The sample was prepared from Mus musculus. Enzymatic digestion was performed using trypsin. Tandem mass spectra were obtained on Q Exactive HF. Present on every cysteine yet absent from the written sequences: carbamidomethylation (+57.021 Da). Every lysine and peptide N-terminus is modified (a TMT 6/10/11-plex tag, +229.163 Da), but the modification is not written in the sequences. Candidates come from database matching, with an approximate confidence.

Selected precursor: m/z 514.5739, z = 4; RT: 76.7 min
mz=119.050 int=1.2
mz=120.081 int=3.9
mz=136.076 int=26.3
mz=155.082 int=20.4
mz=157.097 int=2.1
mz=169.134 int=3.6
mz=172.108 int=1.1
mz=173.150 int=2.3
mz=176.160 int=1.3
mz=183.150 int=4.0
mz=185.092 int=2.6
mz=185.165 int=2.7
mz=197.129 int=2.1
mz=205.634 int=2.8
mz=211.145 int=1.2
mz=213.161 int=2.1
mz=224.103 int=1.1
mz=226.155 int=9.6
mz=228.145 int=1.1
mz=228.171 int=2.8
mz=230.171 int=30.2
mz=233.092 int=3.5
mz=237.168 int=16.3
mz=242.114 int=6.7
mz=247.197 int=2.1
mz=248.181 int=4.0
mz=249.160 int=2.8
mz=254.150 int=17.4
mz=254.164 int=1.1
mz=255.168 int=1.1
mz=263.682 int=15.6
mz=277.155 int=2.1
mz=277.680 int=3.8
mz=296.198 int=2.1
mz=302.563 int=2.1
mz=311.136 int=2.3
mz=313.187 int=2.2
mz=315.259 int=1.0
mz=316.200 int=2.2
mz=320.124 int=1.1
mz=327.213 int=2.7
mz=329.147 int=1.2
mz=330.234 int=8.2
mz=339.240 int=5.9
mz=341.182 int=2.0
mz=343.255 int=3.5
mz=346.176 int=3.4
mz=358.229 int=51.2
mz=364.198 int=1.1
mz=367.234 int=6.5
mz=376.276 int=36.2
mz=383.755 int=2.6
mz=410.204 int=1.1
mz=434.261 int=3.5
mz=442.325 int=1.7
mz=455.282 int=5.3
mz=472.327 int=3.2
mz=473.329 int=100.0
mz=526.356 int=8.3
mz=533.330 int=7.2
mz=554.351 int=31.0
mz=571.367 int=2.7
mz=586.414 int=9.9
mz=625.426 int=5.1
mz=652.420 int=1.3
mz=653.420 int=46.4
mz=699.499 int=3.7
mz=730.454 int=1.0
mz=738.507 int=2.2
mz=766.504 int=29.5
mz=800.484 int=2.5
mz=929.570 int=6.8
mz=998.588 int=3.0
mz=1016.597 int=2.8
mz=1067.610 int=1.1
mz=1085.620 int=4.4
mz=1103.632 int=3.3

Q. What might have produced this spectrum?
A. QPVVIYSSPGVILPK
Confidence: almost certain, 99%

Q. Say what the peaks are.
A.
136.076 → Y immonium
155.082 → internal-PG
157.097 → internal-GV
169.134 → internal-PV-28
183.150 → internal-LP-28
185.092 → internal-SP
185.165 → internal-VI-28
197.129 → internal-PV
211.145 → internal-LP
213.161 → internal-VI
224.103 → internal-SPG-18
230.171 → intact tag
237.168 → y2^2
242.114 → internal-SPG
249.160 → internal-IY-28
254.150 → internal-PGV
277.155 → internal-IY
296.198 → internal-PVV
329.147 → internal-SSPG
330.234 → a1
341.182 → internal-SPGV
358.229 → b1
367.234 → internal-PGVI
376.276 → y1
455.282 → b2
473.329 → y2
526.356 → a3
554.351 → b3
586.414 → y3
625.426 → a4
653.420 → b4
699.499 → y4
738.507 → a5
766.504 → b5
929.570 → b6
998.588 → b7-18
1016.597 → b7
1085.620 → b8-18
1103.632 → b8

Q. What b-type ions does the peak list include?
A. b1, b2, b3, b4, b5, b6, b7 and b8.